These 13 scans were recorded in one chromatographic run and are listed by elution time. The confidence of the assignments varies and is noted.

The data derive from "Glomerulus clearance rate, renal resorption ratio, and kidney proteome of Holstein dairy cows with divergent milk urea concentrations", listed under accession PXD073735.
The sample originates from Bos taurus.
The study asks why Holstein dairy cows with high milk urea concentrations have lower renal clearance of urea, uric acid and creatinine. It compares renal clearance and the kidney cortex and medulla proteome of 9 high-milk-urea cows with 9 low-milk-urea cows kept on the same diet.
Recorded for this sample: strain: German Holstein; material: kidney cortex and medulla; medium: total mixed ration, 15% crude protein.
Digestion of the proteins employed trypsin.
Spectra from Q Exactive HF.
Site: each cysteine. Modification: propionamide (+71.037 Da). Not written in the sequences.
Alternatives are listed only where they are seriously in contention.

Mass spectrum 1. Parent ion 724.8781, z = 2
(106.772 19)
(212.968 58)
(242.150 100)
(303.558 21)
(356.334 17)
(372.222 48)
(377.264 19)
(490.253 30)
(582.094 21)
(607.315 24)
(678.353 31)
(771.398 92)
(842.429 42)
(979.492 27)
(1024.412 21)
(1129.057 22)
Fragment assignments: 372.222 (y4) | 771.398 (y8) | 842.429 (y9) | 979.492 (y10) | 490.253 (y10²⁺) | 242.150 (b2) | 607.315 (b5) | 678.353 (b6)
Interpretation: LQVEHAPQSSPGAK
Confidence: fairly confident, 90%
PTMs: none | Bond coverage: 5 of 13

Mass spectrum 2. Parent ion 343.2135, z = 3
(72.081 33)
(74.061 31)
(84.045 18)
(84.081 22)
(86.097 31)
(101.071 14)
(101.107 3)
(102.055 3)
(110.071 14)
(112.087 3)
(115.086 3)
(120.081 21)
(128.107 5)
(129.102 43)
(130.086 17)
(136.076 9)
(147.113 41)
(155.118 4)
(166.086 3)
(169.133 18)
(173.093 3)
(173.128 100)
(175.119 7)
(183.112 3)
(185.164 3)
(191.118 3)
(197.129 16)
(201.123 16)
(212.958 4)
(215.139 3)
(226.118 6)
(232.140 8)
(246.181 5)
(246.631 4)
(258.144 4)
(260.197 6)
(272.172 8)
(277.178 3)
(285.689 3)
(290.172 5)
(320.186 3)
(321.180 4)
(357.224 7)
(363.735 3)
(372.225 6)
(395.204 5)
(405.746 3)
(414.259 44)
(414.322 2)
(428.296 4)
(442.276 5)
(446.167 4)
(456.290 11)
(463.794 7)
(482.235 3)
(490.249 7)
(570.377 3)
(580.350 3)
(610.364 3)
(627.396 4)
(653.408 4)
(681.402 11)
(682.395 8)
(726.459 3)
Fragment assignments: 147.113 (y1) | 74.061 (y1²⁺) | 372.225 (y3) | 627.396 (y5) | 726.459 (y6) | 363.735 (y6²⁺) | 414.259 (y7²⁺) | 463.794 (y8²⁺) | 201.123 (b2) | 129.102 (y1-H2O) | 130.086 (y1-NH3) | 258.144 (y2-NH3) | 610.364 (y5-NH3) | 405.746 (y7-NH3²⁺) | 183.112 (b2-H2O) | 173.128 (a2) | 169.133 (int(VP-CO)) | 197.129 (int(VP)) | 226.118 (int(PQ)) | 357.224 (int(TVR)) | 456.290 (int(VTVR)) | 72.081 (immonium V) | 84.045 (immonium Q-NH3) | 84.081 (immonium K-NH3) | 101.071 (immonium Q) | 101.107 (immonium K) | 112.087 (immonium R-NH3)
Interpretation: TVTVRVPQK
Confidence: confident, 99%
PTMs: none | Bond coverage: 6 of 8

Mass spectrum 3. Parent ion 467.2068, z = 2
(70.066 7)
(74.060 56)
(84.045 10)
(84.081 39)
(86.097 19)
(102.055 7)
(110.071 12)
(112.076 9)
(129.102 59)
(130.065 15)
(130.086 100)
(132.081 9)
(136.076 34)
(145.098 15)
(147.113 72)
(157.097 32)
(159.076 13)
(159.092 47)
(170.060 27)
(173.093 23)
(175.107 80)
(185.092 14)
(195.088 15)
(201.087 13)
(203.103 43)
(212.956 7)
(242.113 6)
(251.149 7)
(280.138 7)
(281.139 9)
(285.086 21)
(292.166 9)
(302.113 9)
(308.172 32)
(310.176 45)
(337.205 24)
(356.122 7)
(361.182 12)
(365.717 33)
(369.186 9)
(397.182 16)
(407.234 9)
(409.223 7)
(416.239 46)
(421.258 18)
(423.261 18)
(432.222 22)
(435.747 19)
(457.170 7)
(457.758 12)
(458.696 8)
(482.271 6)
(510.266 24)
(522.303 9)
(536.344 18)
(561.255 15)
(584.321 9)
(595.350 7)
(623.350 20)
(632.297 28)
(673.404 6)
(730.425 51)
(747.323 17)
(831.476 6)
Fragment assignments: 361.182 (y3) | 432.222 (y4) | 561.255 (y5) | 281.139 (y5²⁺) | 632.297 (y6) | 747.323 (y7) | 302.113 (b2) | 458.696 (prec-NH3²⁺) | 84.045 (immonium E-H2O) | 102.055 (immonium E) | 159.092 (immonium W)
Interpretation: WDAEAADR
Confidence: fairly confident, 90%
PTMs: none | Bond coverage: 5 of 7

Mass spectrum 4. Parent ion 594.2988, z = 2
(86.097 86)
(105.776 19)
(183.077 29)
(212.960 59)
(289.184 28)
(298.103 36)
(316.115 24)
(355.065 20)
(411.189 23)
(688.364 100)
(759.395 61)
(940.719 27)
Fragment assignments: 289.184 (y3) | 688.364 (y7) | 759.395 (y8) | 316.115 (b3) | 183.077 (b2-H2O) | 298.103 (b3-H2O) | 411.189 (b4-H2O) | 86.097 (immonium L/I)
Interpretation: EADLAAQAEAAK
Confidence: fairly confident, 90%
PTMs: none | Bond coverage: 4 of 11

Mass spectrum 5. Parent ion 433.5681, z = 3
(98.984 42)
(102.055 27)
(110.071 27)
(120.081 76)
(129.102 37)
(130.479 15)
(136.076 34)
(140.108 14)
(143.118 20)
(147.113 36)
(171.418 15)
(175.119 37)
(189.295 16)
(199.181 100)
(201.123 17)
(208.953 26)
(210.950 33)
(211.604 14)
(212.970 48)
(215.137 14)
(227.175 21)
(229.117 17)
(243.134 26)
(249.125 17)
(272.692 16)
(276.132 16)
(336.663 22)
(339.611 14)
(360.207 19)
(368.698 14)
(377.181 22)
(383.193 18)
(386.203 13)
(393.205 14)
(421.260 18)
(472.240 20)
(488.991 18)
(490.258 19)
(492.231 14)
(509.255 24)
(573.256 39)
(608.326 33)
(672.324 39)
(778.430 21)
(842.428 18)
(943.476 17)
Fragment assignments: 175.119 (y1) | 573.256 (y4) | 672.324 (y5) | 336.663 (y5²⁺) | 393.205 (y6²⁺) | 842.428 (y7) | 943.476 (y8) | 472.240 (y8²⁺) | 227.175 (b2) | 509.255 (y4-CH4SO) | 608.326 (y5-CH4SO) | 778.430 (y7-CH4SO) | 199.181 (a2) | 102.055 (immonium E) | 110.071 (immonium H)
Interpretation: LLETGLVNM[Oxidation]HR
Confidence: confident, 99%
PTMs: oxidation on M9 | Bond coverage: 7 of 10

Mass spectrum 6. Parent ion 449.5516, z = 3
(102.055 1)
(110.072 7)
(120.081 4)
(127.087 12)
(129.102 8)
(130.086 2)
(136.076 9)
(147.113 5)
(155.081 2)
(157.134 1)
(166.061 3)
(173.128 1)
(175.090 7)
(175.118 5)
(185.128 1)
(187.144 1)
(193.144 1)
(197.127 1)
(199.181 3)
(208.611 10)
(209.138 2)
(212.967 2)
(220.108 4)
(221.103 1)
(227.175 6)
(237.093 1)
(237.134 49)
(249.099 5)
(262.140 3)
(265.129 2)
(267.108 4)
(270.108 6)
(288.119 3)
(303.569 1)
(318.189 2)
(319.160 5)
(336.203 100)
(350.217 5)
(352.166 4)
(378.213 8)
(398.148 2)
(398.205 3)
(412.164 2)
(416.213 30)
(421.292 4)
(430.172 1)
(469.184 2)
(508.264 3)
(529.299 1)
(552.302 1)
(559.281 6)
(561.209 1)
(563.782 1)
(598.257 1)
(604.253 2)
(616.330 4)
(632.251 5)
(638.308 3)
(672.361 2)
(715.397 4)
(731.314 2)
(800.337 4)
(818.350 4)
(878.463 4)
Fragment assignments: 147.113 (y1) | 262.140 (y2) | 319.160 (y3) | 416.213 (y4) | 208.611 (y4²⁺) | 529.299 (y5) | 616.330 (y6) | 715.397 (y7) | 878.463 (y8) | 508.264 (y9²⁺) | 638.308 (y11²⁺) | 469.184 (b4) | 632.251 (b5) | 731.314 (b6) | 818.350 (b7) | 129.102 (y1-H2O) | 130.086 (y1-NH3) | 398.205 (y4-H2O) | 563.782 (y10-H2O²⁺) | 800.337 (b7-H2O) | 175.090 (a2) | 604.253 (a5) | 270.108 (int(PGD)) | 398.148 (int(MEH)) | 412.164 (int(EHY-H2O)) | 430.172 (int(EHY)) | 561.209 (int(MEHY)) | 102.055 (immonium E) | 110.072 (immonium H) | 136.076 (immonium Y)
Interpretation: AMEHYVSLPGDK
Confidence: confident, 99%
PTMs: none | Bond coverage: 10 of 11

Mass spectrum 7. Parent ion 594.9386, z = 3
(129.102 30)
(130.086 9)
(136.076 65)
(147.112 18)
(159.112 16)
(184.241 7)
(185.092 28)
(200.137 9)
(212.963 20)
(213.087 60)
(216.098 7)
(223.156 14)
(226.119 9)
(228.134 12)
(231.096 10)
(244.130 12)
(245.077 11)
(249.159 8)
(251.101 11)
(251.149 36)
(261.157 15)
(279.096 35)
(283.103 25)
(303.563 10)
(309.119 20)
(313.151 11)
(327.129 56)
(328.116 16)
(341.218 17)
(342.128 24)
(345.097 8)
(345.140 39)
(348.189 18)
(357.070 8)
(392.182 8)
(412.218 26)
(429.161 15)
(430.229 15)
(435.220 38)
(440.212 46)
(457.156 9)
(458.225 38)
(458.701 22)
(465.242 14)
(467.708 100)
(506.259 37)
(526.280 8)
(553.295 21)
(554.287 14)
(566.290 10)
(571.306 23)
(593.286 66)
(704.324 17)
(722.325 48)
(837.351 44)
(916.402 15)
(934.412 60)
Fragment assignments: 147.112 (y1) | 261.157 (y2) | 348.189 (y3) | 435.220 (y4) | 506.259 (y5) | 593.286 (y6) | 722.325 (y7) | 837.351 (y8) | 934.412 (y9) | 467.708 (y9²⁺) | 231.096 (b2) | 345.140 (b3) | 458.225 (b4) | 571.306 (b5) | 129.102 (y1-H2O) | 130.086 (y1-NH3) | 244.130 (y2-NH3) | 704.324 (y7-H2O) | 916.402 (y9-H2O) | 458.701 (y9-H2O²⁺) | 213.087 (b2-H2O) | 327.129 (b3-H2O) | 328.116 (b3-NH3) | 440.212 (b4-H2O) | 553.295 (b5-H2O) | 554.287 (b5-NH3) | 430.229 (a4) | 200.137 (int(NL-CO)) | 216.098 (int(TN)) | 228.134 (int(NL)) | 245.077 (int(DE)) | 251.101 (int(YD-CO)) | 279.096 (int(YD)) | 341.218 (int(NLL)) | 342.128 (int(PDE)) | 392.182 (int(LYD)) | 429.161 (int(PDES)) | 457.156 (int(DPDE)) | 136.076 (immonium Y)
Interpretation: ETNLLYDPDESASSNK
Confidence: confident, 99%
PTMs: none | Bond coverage: 13 of 15

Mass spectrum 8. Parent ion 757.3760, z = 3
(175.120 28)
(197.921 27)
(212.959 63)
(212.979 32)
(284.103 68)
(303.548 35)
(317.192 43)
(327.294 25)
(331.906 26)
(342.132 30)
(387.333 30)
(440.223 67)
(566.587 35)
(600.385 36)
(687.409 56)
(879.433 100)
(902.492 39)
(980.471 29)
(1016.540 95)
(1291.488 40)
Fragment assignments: 175.120 (y1) | 317.192 (y3) | 600.385 (y6) | 687.409 (y7) | 902.492 (y9) | 1016.540 (y10) | 284.103 (b2-NH3)
Interpretation: WNPAASPSSAGEVNSQSGIIAAR
Confidence: fairly confident, 90%
PTMs: none | Bond coverage: 6 of 22

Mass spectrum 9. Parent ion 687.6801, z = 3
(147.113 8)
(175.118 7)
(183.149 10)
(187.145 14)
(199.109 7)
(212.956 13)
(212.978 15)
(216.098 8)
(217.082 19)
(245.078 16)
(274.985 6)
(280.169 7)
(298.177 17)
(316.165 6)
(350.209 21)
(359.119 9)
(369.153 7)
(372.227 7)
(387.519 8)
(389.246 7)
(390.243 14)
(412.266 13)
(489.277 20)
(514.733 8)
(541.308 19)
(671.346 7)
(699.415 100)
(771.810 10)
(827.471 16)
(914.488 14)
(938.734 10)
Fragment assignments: 175.118 (y1) | 489.277 (y5) | 699.415 (y7) | 350.209 (y7²⁺) | 827.471 (y8) | 245.078 (b2) | 359.119 (b3) | 217.082 (a2) | 216.098 (int(SQ)) | 316.165 (int(PFA))
Interpretation: DENPFASLTATSQPIAATAR
Confidence: fairly confident, 90%
PTMs: none | Bond coverage: 6 of 19

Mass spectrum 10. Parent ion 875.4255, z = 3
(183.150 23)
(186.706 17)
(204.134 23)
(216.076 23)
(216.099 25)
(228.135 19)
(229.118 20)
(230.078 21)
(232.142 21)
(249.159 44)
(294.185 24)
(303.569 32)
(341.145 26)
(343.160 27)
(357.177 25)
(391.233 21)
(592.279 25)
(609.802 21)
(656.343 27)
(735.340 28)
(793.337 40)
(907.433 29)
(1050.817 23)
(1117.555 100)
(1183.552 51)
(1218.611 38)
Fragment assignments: 735.340 (y8) | 907.433 (y10) | 1117.555 (y12) | 1218.611 (y13) | 609.802 (y13²⁺) | 357.177 (b3) | 656.343 (b6-H2O) | 216.099 (a2)
Interpretation: QDLFAVDTQMGTVTPLTAGGSGGSWK
Confidence: tentative, 60%

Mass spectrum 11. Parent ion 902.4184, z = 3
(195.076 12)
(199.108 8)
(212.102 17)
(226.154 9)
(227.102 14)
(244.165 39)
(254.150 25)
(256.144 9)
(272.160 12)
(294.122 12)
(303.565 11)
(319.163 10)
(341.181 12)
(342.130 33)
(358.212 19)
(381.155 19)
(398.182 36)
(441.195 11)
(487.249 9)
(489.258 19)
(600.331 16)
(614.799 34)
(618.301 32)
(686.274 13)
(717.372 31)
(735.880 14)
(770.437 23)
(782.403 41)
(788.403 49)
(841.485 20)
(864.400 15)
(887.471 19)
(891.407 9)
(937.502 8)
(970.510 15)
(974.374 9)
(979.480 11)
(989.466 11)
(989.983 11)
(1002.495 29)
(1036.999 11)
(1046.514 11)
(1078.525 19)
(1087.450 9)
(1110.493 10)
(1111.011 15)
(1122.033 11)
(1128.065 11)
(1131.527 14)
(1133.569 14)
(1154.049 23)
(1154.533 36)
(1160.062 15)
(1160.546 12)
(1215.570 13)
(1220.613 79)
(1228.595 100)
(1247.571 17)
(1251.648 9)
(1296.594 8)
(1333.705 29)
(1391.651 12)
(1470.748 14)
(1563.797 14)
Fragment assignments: 489.258 (y3) | 618.301 (y4) | 717.372 (y5) | 788.403 (y6) | 887.471 (y7) | 1002.495 (y8) | 1131.527 (y9) | 1228.595 (y10) | 614.799 (y10²⁺) | 1391.651 (y11) | 1046.514 (b10-CH4SO) | 1296.594 (b12-H2O) | 342.130 (int(PED)) | 441.195 (int(PEDV))
Interpretation: STLSVTCM[Oxidation]VTGFYPEDVAVEWQR
Confidence: fairly confident, 90%
PTMs: oxidation on M8 | Bond coverage: 9 of 22
Likely interfering peptide: NPWSMDENLM[Oxidation]HISYEAGILENPK [z=3] - 212.102 (b2) | 244.165 (y2) | 398.182 (b3) | 487.249 (y4) | 600.331 (y5) | 770.437 (y7) | 1087.450 (b9) | 1220.613 (y11) | 1333.705 (y12) | 1470.748 (y13)

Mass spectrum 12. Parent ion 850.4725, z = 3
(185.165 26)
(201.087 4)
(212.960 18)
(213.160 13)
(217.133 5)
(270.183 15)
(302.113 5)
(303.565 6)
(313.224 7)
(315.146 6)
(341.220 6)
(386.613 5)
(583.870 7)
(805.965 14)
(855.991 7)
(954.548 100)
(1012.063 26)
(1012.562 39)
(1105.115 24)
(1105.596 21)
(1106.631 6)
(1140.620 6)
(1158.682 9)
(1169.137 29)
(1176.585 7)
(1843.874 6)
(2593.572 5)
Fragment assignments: 583.870 (y10²⁺) | 805.965 (y14²⁺) | 954.548 (y17²⁺) | 1012.063 (y18²⁺) | 1105.115 (y19²⁺) | 1140.620 (y20²⁺) | 1169.137 (y21²⁺) | 213.160 (b2) | 270.183 (b3) | 341.220 (b4) | 185.165 (a2) | 313.224 (a4) | 302.113 (int(WD)) | 315.146 (int(GAW)) | 1012.562 (y18²⁺ isotope)
Interpretation: VIGAWDPTVSVEEIRPQITALVR
Confidence: fairly confident, 90%
PTMs: none | Bond coverage: 7 of 22

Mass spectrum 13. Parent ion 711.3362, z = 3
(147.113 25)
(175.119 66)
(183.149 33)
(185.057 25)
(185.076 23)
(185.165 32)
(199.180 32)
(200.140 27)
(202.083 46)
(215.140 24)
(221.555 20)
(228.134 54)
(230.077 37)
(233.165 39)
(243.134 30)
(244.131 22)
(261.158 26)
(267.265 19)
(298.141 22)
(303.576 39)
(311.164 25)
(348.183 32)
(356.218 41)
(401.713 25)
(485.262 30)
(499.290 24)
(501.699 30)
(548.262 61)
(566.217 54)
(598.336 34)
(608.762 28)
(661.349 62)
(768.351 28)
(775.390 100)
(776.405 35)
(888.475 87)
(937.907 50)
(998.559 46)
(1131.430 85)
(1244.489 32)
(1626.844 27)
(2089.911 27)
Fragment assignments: 147.113 (y1) | 261.158 (y2) | 348.183 (y3) | 548.262 (y5) | 661.349 (y6) | 775.390 (y7) | 888.475 (y8) | 230.077 (b2) | 501.699 (b8²⁺) | 1131.430 (b9) | 566.217 (b9²⁺) | 244.131 (y2-NH3) | 1626.844 (y14-CH4SO) | 202.083 (a2) | 200.140 (int(LN-CO)) | 228.134 (int(LN)) | 243.134 (int(EL)) | 356.218 (int(ELL))
Interpretation: NDPDHYLM[Oxidation]ELLNLAESNK
Confidence: confident, 99%
PTMs: oxidation on M8 | Bond coverage: 10 of 17